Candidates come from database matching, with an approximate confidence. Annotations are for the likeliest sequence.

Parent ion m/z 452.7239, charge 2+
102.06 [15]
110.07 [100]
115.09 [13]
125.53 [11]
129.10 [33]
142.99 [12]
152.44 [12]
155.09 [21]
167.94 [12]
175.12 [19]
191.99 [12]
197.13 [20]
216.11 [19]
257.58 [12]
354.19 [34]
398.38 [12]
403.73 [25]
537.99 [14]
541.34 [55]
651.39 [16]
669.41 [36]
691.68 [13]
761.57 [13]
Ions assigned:
110.07,imm(H)
175.12,y1
403.73,p-H3PO4²⁺
541.34,y5-H3PO4
669.41,y6-H3PO4
Peptide call: HQAS[Phospho]LIR
How sure: firm, 99%
Runners-up: none in contention
Elemental formula: C35H62N13O13P
Theoretical neutral mass: 903.4328 Da
Precursor mass error: +0.5 ppm
Explained intensity: 44%
Protein: RalBP1-associated Eps domain-containing protein 2 (REPS2, Q8NFH8)
Residues: 251-257
Protein's organism: Homo sapiens
Observed mass: 903.433 Da
Order not shown by the fragments: H1-I6

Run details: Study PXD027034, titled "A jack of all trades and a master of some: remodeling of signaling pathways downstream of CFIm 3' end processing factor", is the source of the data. The analysed material came from Homo sapiens. The sample: material: cultured cells (cell line). Data were collected on Q Exactive HF.